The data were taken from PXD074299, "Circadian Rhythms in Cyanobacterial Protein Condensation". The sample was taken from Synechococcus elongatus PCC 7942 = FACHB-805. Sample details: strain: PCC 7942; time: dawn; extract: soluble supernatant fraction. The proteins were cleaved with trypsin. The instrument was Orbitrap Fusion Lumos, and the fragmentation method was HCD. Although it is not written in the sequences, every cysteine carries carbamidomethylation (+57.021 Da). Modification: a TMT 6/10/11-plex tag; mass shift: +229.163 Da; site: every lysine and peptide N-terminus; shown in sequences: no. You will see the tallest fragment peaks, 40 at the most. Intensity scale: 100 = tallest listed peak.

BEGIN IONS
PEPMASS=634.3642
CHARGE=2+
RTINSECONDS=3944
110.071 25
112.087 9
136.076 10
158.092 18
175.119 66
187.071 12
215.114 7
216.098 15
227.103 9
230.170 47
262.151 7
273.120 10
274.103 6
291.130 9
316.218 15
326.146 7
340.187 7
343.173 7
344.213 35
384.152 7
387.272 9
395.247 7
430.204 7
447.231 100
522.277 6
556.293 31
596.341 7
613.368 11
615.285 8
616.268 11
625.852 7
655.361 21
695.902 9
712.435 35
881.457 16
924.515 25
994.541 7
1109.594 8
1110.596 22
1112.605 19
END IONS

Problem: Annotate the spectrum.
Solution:
m/z 112.087: Imm-R-NH3
m/z 158.092: y1-NH3
m/z 175.119: y1
m/z 227.103: internal PE
m/z 230.170: intact tag
m/z 316.218: a1
m/z 340.187: internal PEL
m/z 344.213: b1
m/z 387.272: y3
m/z 556.293: b3
m/z 596.341: y5-NH3
m/z 613.368: y5
m/z 625.852: p-NH3++
m/z 655.361: b4
m/z 712.435: y6
m/z 881.457: b6
m/z 924.515: y8
m/z 994.541: b7

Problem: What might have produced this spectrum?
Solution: NPDVPELVR, probability 99%

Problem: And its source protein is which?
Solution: Argininosuccinate lyase (argH, Q8GIS1), residues 290 to 298; it is shared, with other genes numbering 1.

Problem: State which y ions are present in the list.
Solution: y1, y3, y5, y6 and y8.

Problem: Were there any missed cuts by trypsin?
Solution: No.